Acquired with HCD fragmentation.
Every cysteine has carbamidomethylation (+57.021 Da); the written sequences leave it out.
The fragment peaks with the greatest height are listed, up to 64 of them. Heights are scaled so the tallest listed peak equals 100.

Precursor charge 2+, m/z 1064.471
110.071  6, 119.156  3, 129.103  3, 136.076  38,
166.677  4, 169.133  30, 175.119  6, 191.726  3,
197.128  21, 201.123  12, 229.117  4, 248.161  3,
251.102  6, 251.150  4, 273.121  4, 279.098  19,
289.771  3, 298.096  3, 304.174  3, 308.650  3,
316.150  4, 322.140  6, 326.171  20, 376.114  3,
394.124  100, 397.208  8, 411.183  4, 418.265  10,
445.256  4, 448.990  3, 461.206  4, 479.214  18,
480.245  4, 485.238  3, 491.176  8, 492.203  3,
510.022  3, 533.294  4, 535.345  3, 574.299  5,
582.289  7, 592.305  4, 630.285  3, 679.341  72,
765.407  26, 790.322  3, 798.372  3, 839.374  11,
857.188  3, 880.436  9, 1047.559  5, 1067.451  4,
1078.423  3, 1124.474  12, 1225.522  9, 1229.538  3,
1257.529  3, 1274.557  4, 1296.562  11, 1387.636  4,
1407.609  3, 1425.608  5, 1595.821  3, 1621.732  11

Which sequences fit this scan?
YDDIPVEATGNNCPPHIES
Probability: 99%
Other candidates: nothing close

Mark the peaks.
b3 394.124, y6 679.341, imm. Y 136.076, int PV-CO 169.133, int PV 197.128, int DIP 326.171, b2 279.098, int DI-CO 201.123, y10 1124.474, y7 839.374, y15 1621.732, y12 1296.562, y11 1225.522, int PVEA 397.208, y5 582.289, imm. H 110.071, a2 251.102, y13 1425.608, int PPHIE 574.299, int PPHI 445.256, int TGN 273.121, y9 1067.451, int HI 251.150, int DI 229.117, y4 485.238, int CPPH 492.203, b3-H2O 376.114, y13-H2O 1407.609

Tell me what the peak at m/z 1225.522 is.
The annotation at m/z 1225.522 is y11, which stands for the last 11 residues (TGNNCPPHIES), charge 1+.

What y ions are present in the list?
y4, y5, y6, y7, y9, y10, y11, y12, y13 and y15.

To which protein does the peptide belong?
ATP-dependent RNA helicase DDX3X (DDX3X, O00571), residues 163 to 181.